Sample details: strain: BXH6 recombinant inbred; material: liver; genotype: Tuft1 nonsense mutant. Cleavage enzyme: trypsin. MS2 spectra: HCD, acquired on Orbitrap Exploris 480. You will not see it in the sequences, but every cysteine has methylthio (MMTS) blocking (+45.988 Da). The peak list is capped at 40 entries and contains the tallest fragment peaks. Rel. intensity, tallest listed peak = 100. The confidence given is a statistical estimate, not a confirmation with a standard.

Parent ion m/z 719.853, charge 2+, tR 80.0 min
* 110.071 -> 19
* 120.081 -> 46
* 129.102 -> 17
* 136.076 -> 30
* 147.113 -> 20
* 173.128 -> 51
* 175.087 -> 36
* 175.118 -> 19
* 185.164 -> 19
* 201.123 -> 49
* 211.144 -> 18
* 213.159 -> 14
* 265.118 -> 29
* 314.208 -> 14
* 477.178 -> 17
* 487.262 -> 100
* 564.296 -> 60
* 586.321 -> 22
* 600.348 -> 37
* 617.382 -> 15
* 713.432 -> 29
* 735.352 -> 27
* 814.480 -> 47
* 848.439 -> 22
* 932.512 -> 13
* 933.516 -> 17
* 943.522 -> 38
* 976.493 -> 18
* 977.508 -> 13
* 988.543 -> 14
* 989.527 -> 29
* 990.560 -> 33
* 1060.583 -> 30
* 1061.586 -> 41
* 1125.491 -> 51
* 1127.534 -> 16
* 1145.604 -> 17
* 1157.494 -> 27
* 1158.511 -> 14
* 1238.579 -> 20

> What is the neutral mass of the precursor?
Subtract 1.00728 from the m/z and multiply the result by 2: 1437.691 Da.

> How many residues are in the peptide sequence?
Length: 13 residues.

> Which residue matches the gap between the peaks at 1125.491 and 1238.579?
The difference is 113.088, which corresponds to leucine or isoleucine (L/I), residue mass 113.084.

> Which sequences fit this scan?
SIICQIDTVEGSK - 0.99

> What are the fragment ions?
147.11 y1, 735.35 y7, 848.44 y8, 976.49 y9, 1125.49 y10, 1238.58 y11, 201.12 b2, 314.21 b3, 129.10 y1-H2O, 173.13 a2